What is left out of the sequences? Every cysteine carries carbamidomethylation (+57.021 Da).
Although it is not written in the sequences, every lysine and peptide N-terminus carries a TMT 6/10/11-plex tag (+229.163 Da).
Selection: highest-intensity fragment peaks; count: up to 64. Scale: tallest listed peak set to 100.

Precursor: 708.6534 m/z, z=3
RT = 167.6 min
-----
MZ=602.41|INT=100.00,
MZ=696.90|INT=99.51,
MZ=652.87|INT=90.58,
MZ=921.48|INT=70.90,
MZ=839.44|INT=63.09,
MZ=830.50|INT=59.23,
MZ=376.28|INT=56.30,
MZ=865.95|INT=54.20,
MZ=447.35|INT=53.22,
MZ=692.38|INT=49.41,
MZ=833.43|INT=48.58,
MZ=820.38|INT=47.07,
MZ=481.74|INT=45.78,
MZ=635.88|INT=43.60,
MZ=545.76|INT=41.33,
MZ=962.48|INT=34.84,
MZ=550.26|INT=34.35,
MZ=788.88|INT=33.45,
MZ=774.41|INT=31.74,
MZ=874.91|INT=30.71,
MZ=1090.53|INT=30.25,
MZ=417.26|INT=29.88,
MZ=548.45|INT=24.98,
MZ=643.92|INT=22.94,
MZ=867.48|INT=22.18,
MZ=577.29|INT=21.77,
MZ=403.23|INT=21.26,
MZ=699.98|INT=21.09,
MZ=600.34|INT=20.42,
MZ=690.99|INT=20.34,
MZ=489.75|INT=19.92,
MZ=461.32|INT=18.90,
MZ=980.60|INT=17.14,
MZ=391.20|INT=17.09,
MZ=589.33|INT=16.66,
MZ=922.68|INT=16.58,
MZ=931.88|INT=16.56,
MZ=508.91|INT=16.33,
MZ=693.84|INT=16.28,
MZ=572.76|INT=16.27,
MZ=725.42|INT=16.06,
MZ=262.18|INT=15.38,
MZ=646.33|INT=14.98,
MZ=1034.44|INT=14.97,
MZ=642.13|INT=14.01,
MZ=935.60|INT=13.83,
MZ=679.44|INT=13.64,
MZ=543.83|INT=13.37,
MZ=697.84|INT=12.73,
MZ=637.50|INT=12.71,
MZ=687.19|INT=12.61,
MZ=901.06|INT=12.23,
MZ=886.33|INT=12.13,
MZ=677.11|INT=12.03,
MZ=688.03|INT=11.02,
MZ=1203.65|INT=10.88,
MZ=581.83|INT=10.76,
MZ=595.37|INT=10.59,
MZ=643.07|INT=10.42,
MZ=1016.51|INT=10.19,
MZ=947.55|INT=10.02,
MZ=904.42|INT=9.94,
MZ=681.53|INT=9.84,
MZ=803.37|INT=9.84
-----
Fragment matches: 262.18 y2 | 391.20 y3 | 577.29 y4 | 692.38 y5 | 820.38 y6 | 921.48 y7 | 461.32 y7 2+ | 1034.44 y8 | 581.83 y9 2+ | 646.33 y10 2+ | 550.26 b2 | 833.43 b4 | 962.48 b5 | 1090.53 b6 | 1203.65 b7 | 602.41 b7 2+ | 652.87 b8 2+ | 774.41 b10 2+ | 867.48 b11 2+ | 931.88 b12 2+ | 803.37 y6-NH3 | 904.42 y7-NH3 | 1016.51 y8-H2O | 508.91 y8-H2O 2+ | 637.50 y10-H2O 2+ | 643.92 b8-H2O 2+
Assignment: CCPWEQLTQDWESR
ID confidence: 99%
Elemental formula: C88[13C]4H135N24[15N]O29S2 | Calculated monoisotopic mass: 2122.9404 Da | Precursor error: -0.9 ppm | Explained intensity: 44% | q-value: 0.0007 | Organism: Homo sapiens | Precursor neutral mass: 2122.938 Da | Peptide ends: one end was not made by the enzyme | Residues the ladder does not order: C1-C2, P3-W4, S13-R14

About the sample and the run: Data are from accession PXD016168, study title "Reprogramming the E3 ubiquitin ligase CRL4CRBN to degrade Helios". Sample source (organism): Homo sapiens. The sample: run type: fraction series; strain: Jurkat; material: cells; health: T-cell acute lymphoblastic leukemia cell line; time: 4 hours; tmt channels: vehicle (DMSO) x3, ALV1 1 µM, ALV2 1 µM; fraction: 14. Proteins were cut into peptides with trypsin. Which instrument and fragmentation? Orbitrap Fusion Lumos and CID. Fragments were measured at unit resolution, so match them within 0.5 m/z.